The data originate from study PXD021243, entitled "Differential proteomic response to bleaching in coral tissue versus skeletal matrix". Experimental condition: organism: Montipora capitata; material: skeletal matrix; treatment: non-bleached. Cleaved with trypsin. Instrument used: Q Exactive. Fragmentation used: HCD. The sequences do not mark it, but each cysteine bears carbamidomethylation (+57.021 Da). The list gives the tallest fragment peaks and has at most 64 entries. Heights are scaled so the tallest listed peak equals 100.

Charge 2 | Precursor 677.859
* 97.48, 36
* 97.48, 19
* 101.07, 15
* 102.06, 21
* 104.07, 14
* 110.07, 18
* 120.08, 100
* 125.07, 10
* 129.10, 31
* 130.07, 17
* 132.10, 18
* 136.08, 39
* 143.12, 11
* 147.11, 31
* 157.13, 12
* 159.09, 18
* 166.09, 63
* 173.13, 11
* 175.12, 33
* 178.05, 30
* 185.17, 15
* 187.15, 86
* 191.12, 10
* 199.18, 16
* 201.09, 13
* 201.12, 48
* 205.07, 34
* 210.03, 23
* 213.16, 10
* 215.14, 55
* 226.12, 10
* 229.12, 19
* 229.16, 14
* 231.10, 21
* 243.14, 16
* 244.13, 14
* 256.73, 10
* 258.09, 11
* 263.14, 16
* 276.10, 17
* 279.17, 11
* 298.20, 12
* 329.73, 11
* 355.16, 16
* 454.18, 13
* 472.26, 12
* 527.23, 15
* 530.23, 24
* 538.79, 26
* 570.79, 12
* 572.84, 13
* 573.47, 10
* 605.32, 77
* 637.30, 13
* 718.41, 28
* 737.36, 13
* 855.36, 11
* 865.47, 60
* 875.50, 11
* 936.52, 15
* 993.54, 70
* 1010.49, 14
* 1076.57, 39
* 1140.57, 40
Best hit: TIM[Oxidation]GAFLPWFR
Reliability: confident, 99%
Modified residues: oxidation on M3; Chemical formula: C66H95N15O14S; Explained intensity: 44%; Backbone bonds with an ion: 7 of 10; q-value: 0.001
Fragment ions: imm F 120.08; imm W 159.09; y1 175.12; a2 187.15; b2 215.14; internal M[Oxidation]GA 276.10; y9-CH4SO 2+ 538.79; y9 2+ 570.79; y4 605.32; b6 637.30; y5 718.41; y6 865.47; y7 936.52; y8 993.54; y9-CH4SO 1076.57; y9 1140.57